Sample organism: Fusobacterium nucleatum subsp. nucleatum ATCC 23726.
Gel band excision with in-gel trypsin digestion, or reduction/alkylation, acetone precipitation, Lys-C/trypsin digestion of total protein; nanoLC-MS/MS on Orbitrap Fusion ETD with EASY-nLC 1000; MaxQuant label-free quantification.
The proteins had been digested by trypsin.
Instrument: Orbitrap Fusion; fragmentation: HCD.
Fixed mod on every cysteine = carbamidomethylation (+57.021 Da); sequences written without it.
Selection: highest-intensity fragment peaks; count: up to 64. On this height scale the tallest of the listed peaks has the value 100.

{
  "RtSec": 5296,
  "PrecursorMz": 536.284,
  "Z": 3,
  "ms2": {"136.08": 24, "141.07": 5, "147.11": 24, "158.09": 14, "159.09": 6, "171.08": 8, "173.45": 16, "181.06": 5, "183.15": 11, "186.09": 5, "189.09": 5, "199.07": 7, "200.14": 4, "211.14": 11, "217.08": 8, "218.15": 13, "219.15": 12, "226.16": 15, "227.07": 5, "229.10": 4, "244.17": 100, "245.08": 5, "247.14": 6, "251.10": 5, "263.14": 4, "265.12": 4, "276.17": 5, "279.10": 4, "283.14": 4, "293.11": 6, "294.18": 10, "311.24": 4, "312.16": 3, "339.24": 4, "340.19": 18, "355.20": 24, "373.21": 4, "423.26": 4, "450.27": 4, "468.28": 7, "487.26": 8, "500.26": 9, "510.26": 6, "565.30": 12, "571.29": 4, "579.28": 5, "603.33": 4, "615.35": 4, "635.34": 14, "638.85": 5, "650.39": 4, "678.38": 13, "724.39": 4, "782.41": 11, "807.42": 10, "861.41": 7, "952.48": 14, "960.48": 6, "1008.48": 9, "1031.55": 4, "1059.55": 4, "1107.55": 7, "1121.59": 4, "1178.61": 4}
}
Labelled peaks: 136.08 [imm(Y)], 147.11 [y1], 183.15 [int. PL-CO], 211.14 [int. PL], 217.08 [a2], 219.15 [int. FV-CO], 226.16 [y2-H2O], 227.07 [b2-H2O], 244.17 [y2], 245.08 [b2], 247.14 [int. FV], 263.14 [int. VY], 265.12 [int. YE-CO], 293.11 [int. YE], 339.24 [int. IKP], 340.19 [b6-NH3²⁺], 355.20 [y3-H2O], 373.21 [y3], 468.28 [int. KPLE], 487.26 [int. PLEF], 565.30 [b5-H2O], 635.34 [y5], 678.38 [b6-H2O], 782.41 [y6], 807.42 [b7-H2O], 1121.59 [y9]
Top candidate: EDIKPLEFVYEPK
Reliability: high
Chemical formula: C76H115N15O23
Intensity explained: 61%
Taxon: Fusobacterium nucleatum
Order not shown by the fragments: E1-D2, I3-K4, P5-E7, V9-Y10